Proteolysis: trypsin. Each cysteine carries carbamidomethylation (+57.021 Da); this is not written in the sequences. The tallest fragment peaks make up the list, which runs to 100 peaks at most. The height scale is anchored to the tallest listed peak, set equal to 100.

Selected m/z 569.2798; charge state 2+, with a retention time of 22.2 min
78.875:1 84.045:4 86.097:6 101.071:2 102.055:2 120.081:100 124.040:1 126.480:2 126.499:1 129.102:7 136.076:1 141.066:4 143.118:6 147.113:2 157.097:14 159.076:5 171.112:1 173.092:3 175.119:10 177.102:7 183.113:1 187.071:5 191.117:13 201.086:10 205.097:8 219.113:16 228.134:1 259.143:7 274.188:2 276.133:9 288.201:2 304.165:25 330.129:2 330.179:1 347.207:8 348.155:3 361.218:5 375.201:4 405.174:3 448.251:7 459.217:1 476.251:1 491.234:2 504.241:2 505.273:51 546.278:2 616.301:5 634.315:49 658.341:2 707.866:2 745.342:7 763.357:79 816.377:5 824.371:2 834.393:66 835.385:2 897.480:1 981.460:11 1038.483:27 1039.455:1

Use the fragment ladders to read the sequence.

The precursor, m/z 569.2798 with charge state 2+, has neutral mass 1136.545 Da.

Starting from water plus a proton (19.018), the y series reads from the C-terminus:
y1 175.119: +156.101 = R
y2 274.188: +99.069 = V
y3 361.218: +87.030 = S
y4 448.251: +87.033 = S
y5 505.273: +57.022 = G
y6 634.315: +129.042 = E
y7 763.357: +129.042 = E
y8 834.393: +71.036 = A
y9 981.460: +147.067 = F
y10 1038.483: +57.023 = G
Going from the last y ion to the whole peptide (MH+): 99.07 = V

For the b series, read from the N-terminus and start from a proton (1.007):
b? 157.097: +156.090 = a mass that would fit R, or G + V
b? 304.165: +147.068 = F
b? 375.201: +71.036 = A
b? 504.241: +129.040 = E

Peptide: VGFAEEGSSVR | calculated mass: 1136.546 Da.

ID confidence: 99%
Peak assignments:
immonium F	120.08
y7	763.36
y8	834.39
y5	505.27
y6	634.32
y10	1038.48
b3	304.17
int. FA	219.11
b2	157.10
int. FA-CO	191.12
y9	981.46
y1	175.12
int. AE	201.09
int. GFA	276.13
int. GF	205.10
a4	347.21
y4	448.25
int. GF-CO	177.10
a2	129.10
y7-H2O	745.34
y6-H2O	616.30
y3	361.22
y8-H2O	816.38
int. EG	187.07
int. EG-CO	159.08
b4	375.20
immonium E-H2O	84.05
int. GFAE	405.17
int. AE-CO	173.09
int. FAE	348.16
b5	504.24
y9^2+	491.23
y2	274.19
immonium E	102.06
int. AEE	330.13
a5	476.25